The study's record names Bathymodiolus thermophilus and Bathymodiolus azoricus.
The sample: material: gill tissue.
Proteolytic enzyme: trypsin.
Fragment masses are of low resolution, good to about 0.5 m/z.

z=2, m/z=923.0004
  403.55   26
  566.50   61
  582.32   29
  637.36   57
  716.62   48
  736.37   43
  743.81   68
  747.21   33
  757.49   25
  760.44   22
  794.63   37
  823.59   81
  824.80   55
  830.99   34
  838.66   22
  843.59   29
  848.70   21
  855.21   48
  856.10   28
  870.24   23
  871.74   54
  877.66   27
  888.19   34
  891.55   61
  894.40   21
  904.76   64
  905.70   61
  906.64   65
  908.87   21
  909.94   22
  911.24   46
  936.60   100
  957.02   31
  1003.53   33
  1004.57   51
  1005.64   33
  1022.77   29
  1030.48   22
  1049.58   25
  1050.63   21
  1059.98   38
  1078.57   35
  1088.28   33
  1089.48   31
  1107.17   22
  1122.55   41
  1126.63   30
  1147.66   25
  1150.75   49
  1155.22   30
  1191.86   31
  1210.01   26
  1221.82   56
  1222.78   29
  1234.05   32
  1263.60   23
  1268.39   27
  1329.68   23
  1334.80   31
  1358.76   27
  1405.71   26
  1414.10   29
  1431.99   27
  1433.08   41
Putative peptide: DIANPLATILSVAMM[Oxidation]LR [55%] or DIANPLATILSVAM[Oxidation]MLR [40%]
The peaks do not settle the modification site.
Observed mass: 1843.986 Da
Ions assigned, assuming the first: y4 566.50, y5 637.36, y6 736.37, y7 823.59, y8 936.60, y9 1049.58, y10 1150.75, y11 1221.82, y12 1334.80, y13 1431.99, y13^2+ 716.62, b10 1022.77, y9 isotope 1050.63, y11 isotope 1222.78